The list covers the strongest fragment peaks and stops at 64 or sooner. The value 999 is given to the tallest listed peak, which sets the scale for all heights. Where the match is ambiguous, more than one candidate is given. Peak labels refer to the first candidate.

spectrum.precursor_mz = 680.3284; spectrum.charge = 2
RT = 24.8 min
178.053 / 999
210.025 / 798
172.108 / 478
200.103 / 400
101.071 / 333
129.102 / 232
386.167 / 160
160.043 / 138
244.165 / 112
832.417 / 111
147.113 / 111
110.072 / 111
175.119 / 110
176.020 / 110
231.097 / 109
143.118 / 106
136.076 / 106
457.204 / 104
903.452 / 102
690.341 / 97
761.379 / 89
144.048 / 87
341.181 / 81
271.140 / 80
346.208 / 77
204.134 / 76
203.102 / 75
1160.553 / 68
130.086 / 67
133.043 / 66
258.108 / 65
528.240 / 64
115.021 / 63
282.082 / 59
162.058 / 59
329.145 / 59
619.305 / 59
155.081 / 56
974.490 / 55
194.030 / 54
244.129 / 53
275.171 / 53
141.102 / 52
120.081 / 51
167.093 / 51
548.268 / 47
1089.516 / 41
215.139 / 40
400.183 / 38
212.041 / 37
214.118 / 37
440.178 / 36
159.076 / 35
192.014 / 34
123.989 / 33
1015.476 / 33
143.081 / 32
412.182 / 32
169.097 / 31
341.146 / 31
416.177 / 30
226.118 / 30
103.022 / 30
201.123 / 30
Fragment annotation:
147.113 → y1
204.134 → y2
275.171 → y3
346.208 → y4
548.268 → y6
619.305 → y7
690.341 → y8
761.379 → y9
832.417 → y10
903.452 → y11
974.490 → y12
1089.516 → y13
1160.553 → y14
200.103 → b2
271.140 → b3
386.167 → b4
457.204 → b5
528.240 → b6
129.102 → y1-H2O
130.086 → y1-NH3
101.071 → a1
172.108 → a2
214.118 → int(AAA)
258.108 → int(AAD)
329.145 → int(AADA)
Rank 1: (+57.02)-AAADAAAAAASDAAGK
Estimated confidence: 70%
Could also be: another sequence or form (30%)

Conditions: This one is from Macrostomum lignano. Proteolysis was carried out with trypsin. The peptide ions were fragmented by HCD; the mass spectrometer was Q Exactive.